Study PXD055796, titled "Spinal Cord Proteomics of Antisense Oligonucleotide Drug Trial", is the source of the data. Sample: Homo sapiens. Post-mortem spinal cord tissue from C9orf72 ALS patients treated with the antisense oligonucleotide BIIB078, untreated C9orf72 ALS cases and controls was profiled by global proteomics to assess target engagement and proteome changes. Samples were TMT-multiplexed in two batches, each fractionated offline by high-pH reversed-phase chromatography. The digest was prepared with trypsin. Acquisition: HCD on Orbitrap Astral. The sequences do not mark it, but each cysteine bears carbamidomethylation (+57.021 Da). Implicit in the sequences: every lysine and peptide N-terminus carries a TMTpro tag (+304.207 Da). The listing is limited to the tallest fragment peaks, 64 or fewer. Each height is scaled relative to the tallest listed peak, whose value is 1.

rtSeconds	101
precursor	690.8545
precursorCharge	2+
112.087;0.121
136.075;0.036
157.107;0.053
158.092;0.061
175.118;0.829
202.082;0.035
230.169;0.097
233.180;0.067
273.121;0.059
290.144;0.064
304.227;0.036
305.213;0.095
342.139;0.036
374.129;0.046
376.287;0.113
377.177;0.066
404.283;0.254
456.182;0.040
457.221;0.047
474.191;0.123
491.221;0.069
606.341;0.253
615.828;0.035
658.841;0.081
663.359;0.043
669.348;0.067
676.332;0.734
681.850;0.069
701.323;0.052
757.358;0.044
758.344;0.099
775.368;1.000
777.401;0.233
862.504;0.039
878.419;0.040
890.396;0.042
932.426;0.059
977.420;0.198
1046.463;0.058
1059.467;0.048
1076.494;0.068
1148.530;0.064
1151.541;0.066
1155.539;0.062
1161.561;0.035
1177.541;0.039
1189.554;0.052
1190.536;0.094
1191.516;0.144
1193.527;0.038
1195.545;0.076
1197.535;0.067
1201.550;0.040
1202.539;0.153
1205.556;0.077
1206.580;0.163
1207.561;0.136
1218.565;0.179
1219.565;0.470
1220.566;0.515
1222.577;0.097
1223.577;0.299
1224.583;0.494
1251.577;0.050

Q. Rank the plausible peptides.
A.
* VSDGNINSDR (99%)

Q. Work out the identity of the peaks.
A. y1+ 175.12; y2+ 290.14; y3+ 377.18; y4+ 491.22; y7+ 775.37; y8+ 890.40; y9+ 977.42; b1+ 404.28; b3+ 606.34; b4+ 663.36; b5+ 777.40; b9+ 1206.58; y1-H2O+ 157.11; y1-NH3+ 158.09; y2-NH3+ 273.12; y4-NH3+ 474.19; y6-NH3+ 701.32; y7-H2O+ 757.36; y7-NH3+ 758.34; b9-NH3+ 1189.55; a1+ 376.29; parent-H2O++ 681.85; int(NS) 202.08; int(SDGN) 374.13; immonium R-NH3 112.09; cleaved tag 305.21

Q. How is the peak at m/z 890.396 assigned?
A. The peak at m/z 890.396 is y8+: the last 8 residues (DGNINSDR), charge 1+.